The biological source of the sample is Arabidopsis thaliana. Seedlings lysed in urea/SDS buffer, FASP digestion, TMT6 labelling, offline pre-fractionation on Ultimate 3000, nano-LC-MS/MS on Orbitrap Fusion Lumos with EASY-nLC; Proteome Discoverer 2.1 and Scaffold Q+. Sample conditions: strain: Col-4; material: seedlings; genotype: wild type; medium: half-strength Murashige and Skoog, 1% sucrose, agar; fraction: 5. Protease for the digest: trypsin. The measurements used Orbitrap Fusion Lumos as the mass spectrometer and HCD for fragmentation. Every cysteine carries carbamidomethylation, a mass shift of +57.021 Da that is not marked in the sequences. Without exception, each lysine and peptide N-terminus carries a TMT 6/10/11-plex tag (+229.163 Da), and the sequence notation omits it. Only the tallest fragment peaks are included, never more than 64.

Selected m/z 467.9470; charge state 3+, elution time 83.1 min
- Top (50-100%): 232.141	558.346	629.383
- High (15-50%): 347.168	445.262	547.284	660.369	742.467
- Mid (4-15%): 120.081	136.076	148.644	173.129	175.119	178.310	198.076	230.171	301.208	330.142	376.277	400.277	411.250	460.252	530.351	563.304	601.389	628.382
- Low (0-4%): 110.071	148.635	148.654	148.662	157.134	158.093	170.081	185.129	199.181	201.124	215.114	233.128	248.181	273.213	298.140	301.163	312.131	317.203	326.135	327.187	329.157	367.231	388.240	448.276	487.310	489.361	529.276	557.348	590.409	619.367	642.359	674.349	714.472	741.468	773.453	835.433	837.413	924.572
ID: SAGLAILSLN[+0.9840]GR 99%
Modified residues: deamidation on N10
Elemental formula: C58[13C]4H109N16[15N]O19
Precursor mass error: +0.1 ppm
Matched intensity: 78%
Backbone bonds with an ion: 11 of 11
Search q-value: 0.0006
Order taken from the database: none
Peak identities:
157.134: internal LA-CO
158.093: y1-NH3
173.129: internal LS-CO
175.119: y1
185.129: internal LA
201.124: internal LS
215.114: y2-NH3
230.171: whole tag
232.141: y2
317.203: b1
329.157: y3-H2O
330.142: y3-NH3
347.168: y3
388.240: b2
445.262: b3
460.252: y4
529.276: y5-H2O
530.351: a4
547.284: y5
558.346: b4
601.389: a5
629.383: b5
642.359: y6-H2O
660.369: y6
714.472: a6
742.467: b6
773.453: y7
924.572: b8-H2O